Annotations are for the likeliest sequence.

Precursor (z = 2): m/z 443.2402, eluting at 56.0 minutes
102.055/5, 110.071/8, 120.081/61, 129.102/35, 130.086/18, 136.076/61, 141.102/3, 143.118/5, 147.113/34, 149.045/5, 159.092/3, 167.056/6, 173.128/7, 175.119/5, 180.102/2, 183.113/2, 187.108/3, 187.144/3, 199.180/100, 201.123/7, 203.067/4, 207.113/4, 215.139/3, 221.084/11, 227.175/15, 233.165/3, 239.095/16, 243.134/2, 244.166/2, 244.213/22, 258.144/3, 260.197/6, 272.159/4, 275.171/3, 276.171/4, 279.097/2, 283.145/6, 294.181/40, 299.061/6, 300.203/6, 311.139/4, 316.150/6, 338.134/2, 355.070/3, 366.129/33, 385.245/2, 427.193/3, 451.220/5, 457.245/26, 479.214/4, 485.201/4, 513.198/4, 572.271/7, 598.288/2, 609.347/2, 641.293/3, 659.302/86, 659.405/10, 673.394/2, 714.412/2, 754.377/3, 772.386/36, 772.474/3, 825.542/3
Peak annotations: 147.113 = y1 +K, 294.181 = y2 +F, 457.245 = y3 +Y, 572.271 = y4 +D, 659.302 = y5 +S, 772.386 = y6 +I, 227.175 = b2 +II, 129.102 = y1-18, 130.086 = y1-17, 276.171 = y2-18, 641.293 = y5-18, 754.377 = y6-18, 199.180 = a2, 173.128 = internal-IS-28, 183.113 = internal-IS-18, 201.123 = internal-IS, 203.067 = internal-SD, 279.097 = internal-DY, 283.145 = internal-YF-28, 311.139 = internal-YF, 316.150 = internal-ISD, 366.129 = internal-SDY, 479.214 = internal-ISDY, 513.198 = internal-SDYF, 120.081 = Imm-F, 136.076 = Imm-Y
ID: IISDYFK
Confidence in the match: 99%
Other contenders: none in contention
Modified residues: none | Calculated monoisotopic mass: 884.4644 Da | Precursor mass error: +1.7 ppm | Bond coverage: 6 of 6 | Protein match: Ras-GAP domain-containing protein (EHI_185440, B1N493) | Order taken from the database: none

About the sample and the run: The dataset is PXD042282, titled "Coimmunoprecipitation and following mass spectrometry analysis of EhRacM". The sample under study is from Entamoeba histolytica HM-1:IMSS. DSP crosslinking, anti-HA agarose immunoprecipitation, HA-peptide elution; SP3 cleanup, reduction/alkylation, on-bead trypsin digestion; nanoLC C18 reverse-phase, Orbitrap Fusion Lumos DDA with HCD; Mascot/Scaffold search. Digested with trypsin. Data acquired on Orbitrap Fusion Lumos.